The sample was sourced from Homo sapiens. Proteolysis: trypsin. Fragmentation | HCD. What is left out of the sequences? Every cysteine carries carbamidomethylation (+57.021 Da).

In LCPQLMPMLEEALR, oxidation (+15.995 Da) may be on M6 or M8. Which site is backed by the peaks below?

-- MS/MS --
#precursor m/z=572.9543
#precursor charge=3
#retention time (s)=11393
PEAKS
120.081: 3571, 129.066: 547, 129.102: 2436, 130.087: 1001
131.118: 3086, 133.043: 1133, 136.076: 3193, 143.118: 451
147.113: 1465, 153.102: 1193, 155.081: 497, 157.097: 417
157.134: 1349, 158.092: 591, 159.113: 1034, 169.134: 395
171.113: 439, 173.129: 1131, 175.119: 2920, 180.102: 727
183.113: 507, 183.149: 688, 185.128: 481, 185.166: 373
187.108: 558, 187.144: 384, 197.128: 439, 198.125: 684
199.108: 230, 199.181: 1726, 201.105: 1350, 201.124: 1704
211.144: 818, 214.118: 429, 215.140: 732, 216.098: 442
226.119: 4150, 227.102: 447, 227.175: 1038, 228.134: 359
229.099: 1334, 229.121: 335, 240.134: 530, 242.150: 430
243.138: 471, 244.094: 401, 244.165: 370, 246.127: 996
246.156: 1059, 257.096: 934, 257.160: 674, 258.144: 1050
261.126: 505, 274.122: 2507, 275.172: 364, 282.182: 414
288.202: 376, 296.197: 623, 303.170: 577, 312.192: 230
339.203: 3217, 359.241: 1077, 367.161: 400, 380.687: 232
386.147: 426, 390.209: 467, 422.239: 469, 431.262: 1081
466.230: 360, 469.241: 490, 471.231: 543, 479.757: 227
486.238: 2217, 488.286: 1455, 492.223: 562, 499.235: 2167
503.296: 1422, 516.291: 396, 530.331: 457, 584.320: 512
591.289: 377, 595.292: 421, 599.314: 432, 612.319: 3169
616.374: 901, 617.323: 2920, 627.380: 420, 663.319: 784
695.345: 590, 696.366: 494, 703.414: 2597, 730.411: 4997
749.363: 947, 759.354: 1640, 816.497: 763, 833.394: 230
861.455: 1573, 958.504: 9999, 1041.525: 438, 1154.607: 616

It is on M6, making the peptide LCPQLM(+15.99)PMLEEALR. b6 at 759.354, y7 at 861.455 and y8 at 958.504: consistent with M6, not with M8.

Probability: 99%
Matched peaks:
* 958.504 = y8
* 730.411 = y6
* 339.203 = int(PQL)
* 612.319 = b5
* 175.119 = y1
* 617.323 = y5
* 274.122 = b2
* 486.238 = int(PQLM(+15.99))
* 499.235 = b4
* 759.354 = b6
* 861.455 = y7
* 488.286 = y4
* 133.043 = Imm-C(cam)
* 359.241 = y3
* 246.127 = a2
* 158.092 = y1-NH3
* 471.231 = int(PMLE)
* 584.320 = a5
* 599.314 = y5-H2O
* 386.147 = int(CPQ)
* 595.292 = b5-NH3
* 288.202 = y2
* 479.757 = y8^2